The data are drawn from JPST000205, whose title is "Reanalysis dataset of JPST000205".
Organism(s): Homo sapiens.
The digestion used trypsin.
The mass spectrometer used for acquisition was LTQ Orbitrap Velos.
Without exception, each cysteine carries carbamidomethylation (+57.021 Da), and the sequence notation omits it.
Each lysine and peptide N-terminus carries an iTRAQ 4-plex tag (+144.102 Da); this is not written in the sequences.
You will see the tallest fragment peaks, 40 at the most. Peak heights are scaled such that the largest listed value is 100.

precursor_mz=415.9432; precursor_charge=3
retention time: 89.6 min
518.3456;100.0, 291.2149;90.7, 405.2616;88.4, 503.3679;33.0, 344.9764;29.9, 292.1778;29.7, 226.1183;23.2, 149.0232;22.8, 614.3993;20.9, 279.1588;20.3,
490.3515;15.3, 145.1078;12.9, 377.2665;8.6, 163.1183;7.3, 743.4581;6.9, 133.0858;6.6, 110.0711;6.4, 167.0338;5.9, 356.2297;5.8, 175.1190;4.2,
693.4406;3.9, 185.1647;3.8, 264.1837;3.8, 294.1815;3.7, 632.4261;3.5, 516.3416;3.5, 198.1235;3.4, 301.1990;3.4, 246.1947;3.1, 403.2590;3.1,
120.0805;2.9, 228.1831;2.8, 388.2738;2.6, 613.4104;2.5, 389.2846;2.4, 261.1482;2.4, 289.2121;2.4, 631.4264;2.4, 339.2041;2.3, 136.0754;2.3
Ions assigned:
y1	291.2149
y3	503.3679
y4	631.4264
b1	292.1778
b2	405.2616
b3	518.3456
b5	743.4581
y4-NH3	614.3993
y5-NH3²⁺	356.2297
a1	264.1837
a2	377.2665
a3	490.3515
int(PQ-CO)	198.1235
int(PQ)	226.1183
int(IPQ)	339.2041
imm(F)	120.0805
cleaved tag	145.1078
Match: FIIPQIVK (prob. 99%)
Mods: only the fixed ones; Precursor mass error: -1.8 ppm; Explained intensity: 75%; Cleavages seen: 6 of 7; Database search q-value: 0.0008; Protein match: L-lactate dehydrogenase B chain (LDHB, P07195); Protein positions: 120-127; Precursor neutral mass: 1244.808 Da; Order not shown by the fragments: I6-V7